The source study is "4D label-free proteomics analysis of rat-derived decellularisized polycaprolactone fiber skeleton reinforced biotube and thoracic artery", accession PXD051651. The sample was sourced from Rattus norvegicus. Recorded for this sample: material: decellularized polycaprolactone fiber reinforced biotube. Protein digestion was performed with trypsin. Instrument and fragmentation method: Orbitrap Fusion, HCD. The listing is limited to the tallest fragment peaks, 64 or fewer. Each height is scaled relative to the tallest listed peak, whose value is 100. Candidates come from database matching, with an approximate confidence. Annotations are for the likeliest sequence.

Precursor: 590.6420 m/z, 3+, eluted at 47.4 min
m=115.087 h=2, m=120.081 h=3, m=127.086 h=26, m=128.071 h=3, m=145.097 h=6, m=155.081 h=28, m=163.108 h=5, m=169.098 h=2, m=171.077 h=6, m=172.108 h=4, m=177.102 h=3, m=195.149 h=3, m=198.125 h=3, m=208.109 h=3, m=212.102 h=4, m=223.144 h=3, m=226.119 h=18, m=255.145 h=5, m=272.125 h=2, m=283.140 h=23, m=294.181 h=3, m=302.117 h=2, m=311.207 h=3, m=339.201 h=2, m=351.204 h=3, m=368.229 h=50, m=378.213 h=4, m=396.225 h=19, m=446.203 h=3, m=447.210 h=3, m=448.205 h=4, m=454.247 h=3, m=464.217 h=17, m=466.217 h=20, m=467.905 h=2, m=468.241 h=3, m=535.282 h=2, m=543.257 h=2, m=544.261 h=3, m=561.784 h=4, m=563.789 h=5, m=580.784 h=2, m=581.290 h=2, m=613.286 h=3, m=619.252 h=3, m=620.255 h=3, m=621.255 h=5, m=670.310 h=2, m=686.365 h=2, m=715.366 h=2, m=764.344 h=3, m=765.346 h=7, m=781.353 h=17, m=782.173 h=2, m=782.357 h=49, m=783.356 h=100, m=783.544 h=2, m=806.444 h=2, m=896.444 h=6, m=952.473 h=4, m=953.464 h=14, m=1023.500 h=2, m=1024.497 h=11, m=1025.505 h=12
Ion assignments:
535.282  y10^2+
563.789  y11^2+
952.473  b10-H2O
Proposed peptide: ASLC(cam)VLGPGDEAPLDKK
Estimated confidence: weak, 60%
Alternatives: something unlisted [weak, 40%]